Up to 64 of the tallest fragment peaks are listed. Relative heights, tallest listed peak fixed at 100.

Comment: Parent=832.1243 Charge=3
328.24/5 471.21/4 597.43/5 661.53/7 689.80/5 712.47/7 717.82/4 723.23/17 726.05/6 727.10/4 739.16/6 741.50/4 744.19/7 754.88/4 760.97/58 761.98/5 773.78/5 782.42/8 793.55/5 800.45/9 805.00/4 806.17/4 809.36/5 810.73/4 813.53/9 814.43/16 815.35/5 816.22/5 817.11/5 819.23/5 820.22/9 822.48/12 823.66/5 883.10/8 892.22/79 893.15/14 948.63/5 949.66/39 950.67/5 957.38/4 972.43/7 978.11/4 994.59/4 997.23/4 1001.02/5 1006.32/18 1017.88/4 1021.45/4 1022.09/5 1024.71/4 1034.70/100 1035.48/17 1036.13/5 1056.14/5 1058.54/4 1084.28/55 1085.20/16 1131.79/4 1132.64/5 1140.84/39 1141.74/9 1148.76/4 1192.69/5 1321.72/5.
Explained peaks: 892.22 = y16²⁺, 949.66 = y17²⁺, 1006.32 = y18²⁺, 1034.70 = y19²⁺, 1084.28 = y20²⁺, 723.23 = y20³⁺, 1140.84 = y21²⁺, 760.97 = y21³⁺, 328.24 = b3, 597.43 = b6, 1058.54 = b20²⁺
Proposed sequence: TIIVGLDPSGRPLSFNPTHLFGR
Confidence: 99%
Chemical formula: C114H180N32O31
Monoisotopic mass: 2493.3492 Da
Precursor error: +0.7 ppm
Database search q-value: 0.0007
Protein: Enoyl reductase (ER) domain-containing protein (KP509_07G087600, A0A8T2UKD5)
Position in protein: 297-319
Protein's organism: Ceratopteris richardii

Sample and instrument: Sample origin: Ceratopteris richardii. Recorded for this sample: run type: fraction series; material: frond extract; extract: native extract, size exclusion chromatography. Proteins were subjected to digestion with trypsin. These spectra were measured on Orbitrap Fusion. Fragment masses are of low resolution, good to about 0.5 m/z.